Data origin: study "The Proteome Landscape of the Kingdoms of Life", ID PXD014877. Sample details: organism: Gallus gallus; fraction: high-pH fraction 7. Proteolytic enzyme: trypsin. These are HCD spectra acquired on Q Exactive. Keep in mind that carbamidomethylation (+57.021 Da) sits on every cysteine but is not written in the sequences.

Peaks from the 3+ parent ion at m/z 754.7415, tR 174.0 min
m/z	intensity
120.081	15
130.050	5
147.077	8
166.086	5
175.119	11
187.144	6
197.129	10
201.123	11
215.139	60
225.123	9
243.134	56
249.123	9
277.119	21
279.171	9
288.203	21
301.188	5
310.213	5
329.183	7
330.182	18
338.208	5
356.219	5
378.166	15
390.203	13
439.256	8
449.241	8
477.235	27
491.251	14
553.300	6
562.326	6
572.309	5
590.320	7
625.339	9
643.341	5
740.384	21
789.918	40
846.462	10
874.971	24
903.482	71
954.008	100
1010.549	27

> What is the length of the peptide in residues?
Its length is 20 residues.

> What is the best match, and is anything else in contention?
1. ELITGGIVTEFGVFRPEELR: 0.99

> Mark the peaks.
  954.008 y17++
  903.482 y16++
  215.139 a2
  243.134 b2
  789.918 y13++
  477.235 int(VTEF)
  1010.549 y18++
  874.971 y15++
  277.119 int(EF)
  288.203 y2
  740.384 y12++
  378.166 int(TEF)
  120.081 imm(F)
  201.123 int(VT)
  175.119 y1
  846.462 y14++
  625.339 y10++
  225.123 b2-H2O
  249.123 int(EF-CO)
  439.256 b4-H2O
  329.183 int(ITGG)
  553.300 b6-H2O
  356.219 b3
  338.208 b3-H2O
  643.341 y5